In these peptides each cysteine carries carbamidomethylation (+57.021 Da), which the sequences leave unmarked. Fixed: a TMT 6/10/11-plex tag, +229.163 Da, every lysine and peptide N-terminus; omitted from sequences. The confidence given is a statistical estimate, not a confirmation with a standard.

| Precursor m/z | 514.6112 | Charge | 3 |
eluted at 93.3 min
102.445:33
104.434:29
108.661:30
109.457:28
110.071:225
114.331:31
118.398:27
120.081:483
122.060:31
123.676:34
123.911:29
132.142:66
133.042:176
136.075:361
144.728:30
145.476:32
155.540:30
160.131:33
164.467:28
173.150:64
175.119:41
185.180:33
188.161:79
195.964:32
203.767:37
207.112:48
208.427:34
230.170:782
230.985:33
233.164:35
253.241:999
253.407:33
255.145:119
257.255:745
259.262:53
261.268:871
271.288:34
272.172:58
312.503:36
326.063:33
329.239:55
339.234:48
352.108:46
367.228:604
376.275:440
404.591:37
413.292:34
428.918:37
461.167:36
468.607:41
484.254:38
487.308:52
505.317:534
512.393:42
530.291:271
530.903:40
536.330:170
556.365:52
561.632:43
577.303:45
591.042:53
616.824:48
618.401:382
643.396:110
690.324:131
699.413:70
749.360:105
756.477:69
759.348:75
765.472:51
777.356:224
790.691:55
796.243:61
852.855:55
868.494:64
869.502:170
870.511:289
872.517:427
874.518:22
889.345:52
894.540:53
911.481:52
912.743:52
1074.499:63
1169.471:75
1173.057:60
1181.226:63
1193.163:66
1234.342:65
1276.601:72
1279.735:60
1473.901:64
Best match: HYCSFLEK - confident
Modifications: only the fixed ones; Molecular formula: C65[13C]8H110N14[15N]2O18S; Calculated mass: 1540.8114 Da; Precursor mass error: +0.3 ppm; Share of listed intensity explained: 42%; Bond coverage: 7 of 7; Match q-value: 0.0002; Protein match: Translation initiation factor 3 subunit J (MGAL_10B060697, A0A8B6BXP6); Species: Mytilus galloprovincialis; Measured neutral mass: 1540.812 Da
Explained peaks: 230.17: intact tag, 367.23: b1, 505.32: y2, 120.08: imm. F, 376.28: y1, 618.40: y3, 136.08: imm. Y, 530.29: b2, 110.07: imm. H, 777.36: b4, 133.04: imm. C(cam), 690.32: b3, 749.36: a4, 759.35: b4-H2O, 487.31: y2-H2O, 765.47: y4, 339.23: a1

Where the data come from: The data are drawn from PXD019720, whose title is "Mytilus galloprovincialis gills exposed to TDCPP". Organism(s): Mytilus galloprovincialis. Sample conditions: run type: fraction series; material: gills; mixed conditions: control, solvent control (acetone) and TDCPP 10 µg/L at 7 and 28 days; extract: high pH reversed-phase peptide fraction; fraction: fraction 7. Proteolysis: trypsin. Run on LTQ Orbitrap Elite.